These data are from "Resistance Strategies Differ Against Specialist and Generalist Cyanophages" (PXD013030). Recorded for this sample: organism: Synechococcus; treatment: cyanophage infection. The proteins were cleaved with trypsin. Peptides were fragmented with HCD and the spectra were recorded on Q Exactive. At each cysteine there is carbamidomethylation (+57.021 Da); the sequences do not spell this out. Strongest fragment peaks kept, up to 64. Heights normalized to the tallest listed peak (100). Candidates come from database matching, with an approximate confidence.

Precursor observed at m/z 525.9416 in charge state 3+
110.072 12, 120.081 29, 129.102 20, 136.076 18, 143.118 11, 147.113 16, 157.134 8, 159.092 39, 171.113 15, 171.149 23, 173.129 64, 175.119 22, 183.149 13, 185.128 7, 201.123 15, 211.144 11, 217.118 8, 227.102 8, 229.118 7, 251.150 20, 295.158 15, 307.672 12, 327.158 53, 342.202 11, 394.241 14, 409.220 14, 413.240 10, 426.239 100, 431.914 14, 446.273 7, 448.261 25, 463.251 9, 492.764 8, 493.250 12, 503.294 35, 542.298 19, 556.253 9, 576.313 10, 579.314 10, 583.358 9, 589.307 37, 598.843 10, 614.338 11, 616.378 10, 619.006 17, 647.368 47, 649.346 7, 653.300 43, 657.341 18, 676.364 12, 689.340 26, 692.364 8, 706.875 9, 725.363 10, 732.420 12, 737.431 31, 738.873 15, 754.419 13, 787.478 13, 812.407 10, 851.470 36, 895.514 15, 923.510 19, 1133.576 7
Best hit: VVDRLPGWPM[+15.9949]FSR
Assignment confidence: high
Competing matches: none
Calculated mass: 1574.8028 Da
Intensity explained: 32%
Neutral mass: 1574.803 Da
Identified fragments:
110.072 12 (?), 120.081 29 (imm(F)), 129.102 20 (?), 136.076 18 (?), 143.118 11 (?), 147.113 16 (?), 157.134 8 (?), 159.092 39 (imm(W)), 171.113 15 (?), 171.149 23 (a2), 173.129 64 (?), 175.119 22 (y1), 183.149 13 (?), 185.128 7 (?), 201.123 15 (?), 211.144 11 (?), 217.118 8 (?), 227.102 8 (?), 229.118 7 (?), 251.150 20 (?), 295.158 15 (y5-CH4SO^2), 307.672 12 (?), 327.158 53 (y5^2), 342.202 11 (?), 394.241 14 (?), 409.220 14 (y3), 413.240 10 (?), 426.239 100 (?), 431.914 14 (?), 446.273 7 (?), 448.261 25 (?), 463.251 9 (?), 492.764 8 (?), 493.250 12 (?), 503.294 35 (?), 542.298 19 (?), 556.253 9 (y4), 576.313 10 (?), 579.314 10 (?), 583.358 9 (b5), 589.307 37 (y5-CH4SO), 598.843 10 (?), 614.338 11 (?), 616.378 10 (?), 619.006 17 (?), 647.368 47 (?), 649.346 7 (?), 653.300 43 (?), 657.341 18 (y11-CH4SO^2), 676.364 12 (?), 689.340 26 (y11^2), 692.364 8 (?), 706.875 9 (y12-CH4SO^2), 725.363 10 (?), 732.420 12 (?), 737.431 31 (b7), 738.873 15 (y12^2), 754.419 13 (?), 787.478 13 (?), 812.407 10 (?), 851.470 36 (?), 895.514 15 (a8), 923.510 19 (b8), 1133.576 7 (?)